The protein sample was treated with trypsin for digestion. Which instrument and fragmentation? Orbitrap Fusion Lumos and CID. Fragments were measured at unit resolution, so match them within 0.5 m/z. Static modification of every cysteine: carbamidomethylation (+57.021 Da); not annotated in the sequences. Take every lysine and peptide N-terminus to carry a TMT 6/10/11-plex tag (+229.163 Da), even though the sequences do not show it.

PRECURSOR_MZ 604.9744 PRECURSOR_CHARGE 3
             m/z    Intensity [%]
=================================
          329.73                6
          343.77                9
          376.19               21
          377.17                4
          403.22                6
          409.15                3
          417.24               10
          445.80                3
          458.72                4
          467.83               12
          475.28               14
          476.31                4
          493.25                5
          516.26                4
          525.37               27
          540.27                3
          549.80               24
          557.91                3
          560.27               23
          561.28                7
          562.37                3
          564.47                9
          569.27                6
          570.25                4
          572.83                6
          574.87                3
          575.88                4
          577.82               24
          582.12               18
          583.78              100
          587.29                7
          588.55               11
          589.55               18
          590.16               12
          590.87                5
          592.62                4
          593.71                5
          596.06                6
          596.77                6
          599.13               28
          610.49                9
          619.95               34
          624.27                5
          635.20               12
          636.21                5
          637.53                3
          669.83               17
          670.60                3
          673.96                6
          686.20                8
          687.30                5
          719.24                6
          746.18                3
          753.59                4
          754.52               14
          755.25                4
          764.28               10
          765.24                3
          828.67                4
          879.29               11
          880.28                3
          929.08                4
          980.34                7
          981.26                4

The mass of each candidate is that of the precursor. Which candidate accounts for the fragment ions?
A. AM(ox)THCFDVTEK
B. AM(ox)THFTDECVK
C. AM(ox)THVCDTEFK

B, i.e. AM(ox)THFTDECVK. A count of matched b and y ions gives 5 for A, 15 for B and 7 for C.

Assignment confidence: firm, 99%
Peaks accounted for: 376.19 = y1, 475.28 = y2, 635.20 = y3, 764.28 = y4, 879.29 = y5, 980.34 = y6, 564.47 = y7 2+, 686.20 = b4, 343.77 = b4 2+, 417.24 = b5 2+, 467.83 = b6 2+, 525.37 = b7 2+, 589.55 = b8 2+, 669.83 = b9 2+, 719.24 = b10 2+, 599.13 = parent-H2O 3+, 377.17 = y1 isotope, 476.31 = y2 isotope, 636.21 = y3 isotope, 765.24 = y4 isotope, 880.28 = y5 isotope, 981.26 = y6 isotope